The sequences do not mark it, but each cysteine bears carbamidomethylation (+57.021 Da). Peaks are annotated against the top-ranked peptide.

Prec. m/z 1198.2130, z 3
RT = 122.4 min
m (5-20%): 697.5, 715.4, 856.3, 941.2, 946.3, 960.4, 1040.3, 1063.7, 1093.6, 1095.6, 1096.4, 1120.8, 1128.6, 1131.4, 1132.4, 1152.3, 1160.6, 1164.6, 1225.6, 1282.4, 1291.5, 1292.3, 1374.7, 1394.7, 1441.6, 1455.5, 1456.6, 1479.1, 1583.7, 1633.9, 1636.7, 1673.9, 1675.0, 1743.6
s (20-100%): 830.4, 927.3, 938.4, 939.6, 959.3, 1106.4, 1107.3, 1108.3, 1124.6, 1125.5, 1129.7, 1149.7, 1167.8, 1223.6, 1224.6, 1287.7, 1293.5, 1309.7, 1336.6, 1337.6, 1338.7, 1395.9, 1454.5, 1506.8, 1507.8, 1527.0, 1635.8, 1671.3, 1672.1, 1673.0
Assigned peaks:
1336.6: b10
1223.6: b9
1671.3: b28²⁺
1124.6: b8
1224.6: b9 M+1
1506.8: b12
1125.5: b8 M+1
1106.4: y10
1507.8: b12 M+1
1454.5: y13
938.4: b7
959.3: y9
830.4: y8
1455.5: y13 M+1
1743.6: y15
1291.5: y12
715.4: y7
1583.7: y14 or y27²⁺
697.5: b11²⁺
960.4: y9 M+1
Best candidate: YR[+10.0083]PQYGYWVIGLQNTCEYNAFEDSSSSDPK[+8.0142]
Certainty: 99%
Mods: a heavy SILAC label on R2 and a heavy SILAC label on K30; Error: +4.6 ppm; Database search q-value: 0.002; Protein: E3 ubiquitin-protein ligase TRIM22 (TRIM22, Q8IYM9); Organism: Homo sapiens; Residues the ladder does not order: Y1-Y7, Q13-T15, C16-E17, N19-A20, S24-D28, P29-K30

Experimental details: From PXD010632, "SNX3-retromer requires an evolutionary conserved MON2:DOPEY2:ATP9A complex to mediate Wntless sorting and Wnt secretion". Sampled organism(s): Homo sapiens. Conditions of this sample: strain: RPE-1; material: cell lysate; extract: GFP nanotrap immunoprecipitation; silac channels: GFP (light), GFP-SNX3 (medium), GFP-SNX12 (heavy). Protein digestion was performed with trypsin. Instrument and fragmentation method: LTQ Orbitrap Velos, CID. MS2 resolution: low (0.5 m/z tolerance).